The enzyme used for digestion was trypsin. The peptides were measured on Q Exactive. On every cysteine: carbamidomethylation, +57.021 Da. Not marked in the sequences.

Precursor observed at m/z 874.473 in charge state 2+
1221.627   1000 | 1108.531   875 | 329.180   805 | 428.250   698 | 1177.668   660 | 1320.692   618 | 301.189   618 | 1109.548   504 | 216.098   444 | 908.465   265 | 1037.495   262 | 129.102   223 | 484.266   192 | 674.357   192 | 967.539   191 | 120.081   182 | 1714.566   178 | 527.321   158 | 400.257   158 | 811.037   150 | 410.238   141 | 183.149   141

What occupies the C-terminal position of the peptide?
Lysine (K).

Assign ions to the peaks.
[(120.081, "Imm-F"), (129.102, "y(1)-18"), (216.098, "b(3)"), (301.189, "a(4)"), (329.180, "b(4)"), (400.257, "a(5)"), (410.238, "b(5)-18"), (428.250, "b(5)"), (527.321, "b(6)"), (674.357, "y(6)"), (908.465, "y(8)"), (1037.495, "y(9)"), (1108.531, "y(10)"), (1221.627, "y(11)"), (1320.692, "y(12)")]

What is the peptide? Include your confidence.
TGGIVVLAESFGHSVFK, probability 99%

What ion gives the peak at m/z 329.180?
Identity of m/z 329.180: b(4) - the first 4 residues (TGGI), charge 1+.

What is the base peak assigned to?
m/z 1221.627 is identified as y(11), representing the last 11 residues (LAESFGHSVFK), charge 1+.